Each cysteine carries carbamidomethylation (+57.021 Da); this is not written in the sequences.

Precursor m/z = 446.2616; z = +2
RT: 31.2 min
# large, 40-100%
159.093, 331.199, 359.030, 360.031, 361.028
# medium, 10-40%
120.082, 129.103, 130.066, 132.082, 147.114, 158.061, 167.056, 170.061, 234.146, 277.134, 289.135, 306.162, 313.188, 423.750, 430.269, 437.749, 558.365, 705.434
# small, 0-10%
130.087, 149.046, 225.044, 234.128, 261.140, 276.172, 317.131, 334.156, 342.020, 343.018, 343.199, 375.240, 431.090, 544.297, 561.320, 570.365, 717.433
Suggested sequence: WFKVPSK
ID confidence: 0.99
Chemical formula: C45H66N10O9
Calculated mass: 890.5014 Da
Cleavages seen: 6 of 6
Ion assignments:
120.082,F immonium
129.103,y1-H2O
130.087,y1-NH3
147.114,y1
159.093,W immonium
234.146,y2
276.172,internal FK
306.162,a2
313.188,y3-H2O
331.199,y3
334.156,b2
375.240,internal FKV
430.269,y4
437.749,p-NH3²⁺
544.297,b4-NH3
558.365,y5
561.320,b4
705.434,y6

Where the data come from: Species of origin: Homo sapiens. Digestion was done with trypsin. Peptides were fragmented with HCD.